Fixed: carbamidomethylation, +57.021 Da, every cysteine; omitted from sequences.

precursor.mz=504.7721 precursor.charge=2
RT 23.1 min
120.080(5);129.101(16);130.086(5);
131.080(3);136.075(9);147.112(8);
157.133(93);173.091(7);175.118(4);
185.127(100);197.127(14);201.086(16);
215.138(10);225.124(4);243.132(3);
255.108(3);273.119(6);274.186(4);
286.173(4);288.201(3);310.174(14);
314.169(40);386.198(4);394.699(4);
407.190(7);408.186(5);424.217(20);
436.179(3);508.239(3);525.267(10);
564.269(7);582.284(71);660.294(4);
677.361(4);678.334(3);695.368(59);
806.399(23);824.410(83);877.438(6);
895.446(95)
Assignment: IAELGTNYK (very strong, 99%)
Theoretical neutral mass: 1007.5288 Da | Precursor error: +0.9 ppm | Matched intensity: 94% | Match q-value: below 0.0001 | Protein: Transcriptional activator plp-1 (plp-1, Q94230) | Location: 44-52 | Organism: Caenorhabditis elegans | Order taken from the database: none
Ion assignments: 147.112 (y1), 310.174 (y2), 424.217 (y3), 525.267 (y4), 582.284 (y5), 695.368 (y6), 824.410 (y7), 895.446 (y8), 185.127 (b2), 314.169 (b3), 129.101 (y1-H2O), 130.086 (y1-NH3), 407.190 (y3-NH3), 508.239 (y4-NH3), 564.269 (y5-H2O), 677.361 (y6-H2O), 806.399 (y7-H2O), 877.438 (y8-H2O), 157.133 (a2), 286.173 (a3), 173.091 (AE-CO internal), 201.086 (AE internal), 215.138 (EL-CO internal), 225.124 (EL-H2O internal), 243.132 (EL internal), 255.108 (GTN-H2O internal), 273.119 (GTN internal), 386.198 (LGTN internal), 436.179 (GTNY internal), 136.075 (imm Y)

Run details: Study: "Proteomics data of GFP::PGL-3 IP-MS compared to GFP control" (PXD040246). The origin of the sample is Caenorhabditis elegans. The sample: material: embryos; treatment: heat stress (26 °C); extract: GFP-Trap immunoprecipitation. Enzyme used for proteolysis: trypsin. Instrument: Orbitrap Exploris 480 (fragmentation by HCD).